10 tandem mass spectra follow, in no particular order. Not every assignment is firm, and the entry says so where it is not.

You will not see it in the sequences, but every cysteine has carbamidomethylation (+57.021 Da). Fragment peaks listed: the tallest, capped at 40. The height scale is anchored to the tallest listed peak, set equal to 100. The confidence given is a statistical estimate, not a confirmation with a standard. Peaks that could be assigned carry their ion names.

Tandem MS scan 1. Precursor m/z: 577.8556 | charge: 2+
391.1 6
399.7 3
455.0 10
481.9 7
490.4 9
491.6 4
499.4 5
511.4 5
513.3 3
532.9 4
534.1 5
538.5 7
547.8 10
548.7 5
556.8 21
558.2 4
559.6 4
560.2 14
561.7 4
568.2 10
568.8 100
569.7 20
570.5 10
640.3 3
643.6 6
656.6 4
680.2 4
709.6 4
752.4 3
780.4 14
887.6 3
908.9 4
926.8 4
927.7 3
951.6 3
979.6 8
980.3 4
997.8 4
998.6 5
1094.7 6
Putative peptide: none found

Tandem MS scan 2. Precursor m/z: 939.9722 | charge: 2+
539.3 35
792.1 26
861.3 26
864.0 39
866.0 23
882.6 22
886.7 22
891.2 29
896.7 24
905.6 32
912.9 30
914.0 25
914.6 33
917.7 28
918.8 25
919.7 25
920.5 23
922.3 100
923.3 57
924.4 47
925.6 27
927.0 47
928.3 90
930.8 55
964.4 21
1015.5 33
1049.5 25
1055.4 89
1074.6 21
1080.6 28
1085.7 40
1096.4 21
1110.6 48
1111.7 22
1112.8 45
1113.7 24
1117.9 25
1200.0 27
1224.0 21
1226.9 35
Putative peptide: unassigned

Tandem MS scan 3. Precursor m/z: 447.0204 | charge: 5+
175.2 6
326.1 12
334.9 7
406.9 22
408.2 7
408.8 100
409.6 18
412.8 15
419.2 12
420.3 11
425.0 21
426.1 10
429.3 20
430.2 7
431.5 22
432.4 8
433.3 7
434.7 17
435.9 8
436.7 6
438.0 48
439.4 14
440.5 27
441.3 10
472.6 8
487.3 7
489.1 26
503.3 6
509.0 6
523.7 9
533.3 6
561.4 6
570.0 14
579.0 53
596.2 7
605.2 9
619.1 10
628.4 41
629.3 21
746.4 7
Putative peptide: unidentified

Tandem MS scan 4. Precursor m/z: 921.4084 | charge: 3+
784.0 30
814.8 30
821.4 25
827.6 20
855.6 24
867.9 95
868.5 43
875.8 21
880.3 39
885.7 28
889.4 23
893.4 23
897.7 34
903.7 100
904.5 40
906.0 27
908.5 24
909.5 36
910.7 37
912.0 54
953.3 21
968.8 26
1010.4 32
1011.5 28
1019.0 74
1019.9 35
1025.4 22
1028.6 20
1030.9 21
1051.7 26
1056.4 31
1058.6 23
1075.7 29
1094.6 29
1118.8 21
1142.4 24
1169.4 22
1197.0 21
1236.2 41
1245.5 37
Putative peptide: not identified

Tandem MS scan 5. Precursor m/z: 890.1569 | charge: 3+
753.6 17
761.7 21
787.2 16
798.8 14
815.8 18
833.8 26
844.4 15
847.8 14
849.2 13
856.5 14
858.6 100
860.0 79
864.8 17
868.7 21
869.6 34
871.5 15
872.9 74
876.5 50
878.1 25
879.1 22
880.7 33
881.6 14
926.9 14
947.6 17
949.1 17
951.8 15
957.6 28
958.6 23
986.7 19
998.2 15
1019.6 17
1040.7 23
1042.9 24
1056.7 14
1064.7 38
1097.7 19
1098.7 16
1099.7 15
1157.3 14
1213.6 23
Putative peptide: no confident match

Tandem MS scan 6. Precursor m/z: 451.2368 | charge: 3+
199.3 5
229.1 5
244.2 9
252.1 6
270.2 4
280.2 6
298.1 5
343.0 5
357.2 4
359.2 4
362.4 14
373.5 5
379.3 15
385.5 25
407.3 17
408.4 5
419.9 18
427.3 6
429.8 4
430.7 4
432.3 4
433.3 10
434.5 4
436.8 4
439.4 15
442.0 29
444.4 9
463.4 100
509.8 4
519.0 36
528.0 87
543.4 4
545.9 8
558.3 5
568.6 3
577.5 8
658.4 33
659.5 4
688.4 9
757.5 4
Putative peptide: no reliable match

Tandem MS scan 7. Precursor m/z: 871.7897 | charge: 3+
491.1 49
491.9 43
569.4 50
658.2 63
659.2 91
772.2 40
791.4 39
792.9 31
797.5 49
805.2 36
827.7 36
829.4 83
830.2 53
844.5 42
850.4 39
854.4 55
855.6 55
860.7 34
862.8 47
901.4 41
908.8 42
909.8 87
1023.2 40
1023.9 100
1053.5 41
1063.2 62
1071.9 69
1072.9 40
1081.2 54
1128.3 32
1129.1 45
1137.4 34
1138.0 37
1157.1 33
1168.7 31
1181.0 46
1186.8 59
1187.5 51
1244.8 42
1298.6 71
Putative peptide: no peptide assigned

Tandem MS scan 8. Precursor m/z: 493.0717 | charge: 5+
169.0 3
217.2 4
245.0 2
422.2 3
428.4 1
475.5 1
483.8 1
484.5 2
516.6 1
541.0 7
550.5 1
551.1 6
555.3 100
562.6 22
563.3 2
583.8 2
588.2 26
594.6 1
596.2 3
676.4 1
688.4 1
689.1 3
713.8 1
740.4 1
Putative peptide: no confident match

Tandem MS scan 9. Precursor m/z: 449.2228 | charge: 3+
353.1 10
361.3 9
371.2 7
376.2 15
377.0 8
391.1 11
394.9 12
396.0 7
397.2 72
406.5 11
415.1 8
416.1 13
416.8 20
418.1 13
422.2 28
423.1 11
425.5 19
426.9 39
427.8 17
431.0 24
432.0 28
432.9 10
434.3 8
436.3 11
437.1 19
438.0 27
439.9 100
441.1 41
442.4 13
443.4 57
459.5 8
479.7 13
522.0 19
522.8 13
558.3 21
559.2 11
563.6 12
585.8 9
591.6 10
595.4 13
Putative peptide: unassigned

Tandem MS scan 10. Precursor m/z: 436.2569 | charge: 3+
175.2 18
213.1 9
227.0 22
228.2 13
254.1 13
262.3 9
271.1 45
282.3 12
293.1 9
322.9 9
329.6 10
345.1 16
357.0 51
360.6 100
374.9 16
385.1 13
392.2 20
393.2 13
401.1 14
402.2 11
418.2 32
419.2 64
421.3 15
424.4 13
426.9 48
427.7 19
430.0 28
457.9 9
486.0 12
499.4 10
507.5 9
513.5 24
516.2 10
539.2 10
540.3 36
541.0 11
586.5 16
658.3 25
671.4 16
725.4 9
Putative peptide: no reliable match

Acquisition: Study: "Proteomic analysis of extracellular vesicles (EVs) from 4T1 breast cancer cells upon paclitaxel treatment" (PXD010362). The sample originates from Mus musculus. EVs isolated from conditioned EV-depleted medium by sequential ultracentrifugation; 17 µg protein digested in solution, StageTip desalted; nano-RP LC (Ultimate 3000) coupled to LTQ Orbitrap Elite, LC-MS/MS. Acquired on LTQ Orbitrap Elite. Fragment tolerance: 0.5 m/z.